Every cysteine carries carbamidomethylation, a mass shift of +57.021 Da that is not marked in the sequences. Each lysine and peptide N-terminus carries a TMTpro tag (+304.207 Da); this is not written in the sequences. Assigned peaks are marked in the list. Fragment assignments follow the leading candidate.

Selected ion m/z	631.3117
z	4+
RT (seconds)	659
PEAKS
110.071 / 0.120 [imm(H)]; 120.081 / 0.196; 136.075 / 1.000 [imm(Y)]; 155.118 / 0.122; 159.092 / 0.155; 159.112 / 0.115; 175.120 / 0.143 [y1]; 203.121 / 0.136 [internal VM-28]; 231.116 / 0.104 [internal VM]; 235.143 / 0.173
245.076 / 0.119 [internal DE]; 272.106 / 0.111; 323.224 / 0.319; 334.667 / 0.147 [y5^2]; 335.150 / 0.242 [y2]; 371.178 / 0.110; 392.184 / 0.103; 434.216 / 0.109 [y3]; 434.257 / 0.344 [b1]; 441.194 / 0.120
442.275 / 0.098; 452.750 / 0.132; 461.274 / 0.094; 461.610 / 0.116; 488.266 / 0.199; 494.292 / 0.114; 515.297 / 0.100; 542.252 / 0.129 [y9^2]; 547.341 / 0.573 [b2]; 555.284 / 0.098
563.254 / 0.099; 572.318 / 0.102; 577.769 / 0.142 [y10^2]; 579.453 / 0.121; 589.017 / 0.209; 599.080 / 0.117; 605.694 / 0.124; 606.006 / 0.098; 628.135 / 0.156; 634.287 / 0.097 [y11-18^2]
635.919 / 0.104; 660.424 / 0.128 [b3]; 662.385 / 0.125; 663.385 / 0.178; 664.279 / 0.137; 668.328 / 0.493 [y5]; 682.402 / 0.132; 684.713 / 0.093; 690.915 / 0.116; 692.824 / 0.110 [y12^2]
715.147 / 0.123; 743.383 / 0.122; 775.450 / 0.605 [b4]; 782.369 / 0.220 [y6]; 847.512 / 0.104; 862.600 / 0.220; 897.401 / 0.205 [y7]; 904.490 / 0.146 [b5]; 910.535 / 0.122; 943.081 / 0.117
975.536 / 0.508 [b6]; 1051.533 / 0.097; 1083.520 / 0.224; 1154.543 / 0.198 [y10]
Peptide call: EILDEAYVMASVDNPHVCR
Match confidence: 99%
Modified residues: only the fixed ones; Formula: C102[13C]7H173N27[15N]2O35S2; Calculated mass: 2521.2266 Da; Share of listed intensity explained: 52%; Precursor neutral mass: 2521.218 Da; Order not fixed by the main ion series: V8-M9, S11-V12, P15-H16

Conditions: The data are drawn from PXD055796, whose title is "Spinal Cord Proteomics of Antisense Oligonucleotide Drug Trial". Material from Homo sapiens was analysed. Conditions of this sample: run type: fraction series; material: spinal cord tissue; extract: high-pH reversed-phase peptide fraction; fraction: 58. Enzyme used for proteolysis: trypsin. Spectra were recorded on Orbitrap Astral using HCD fragmentation.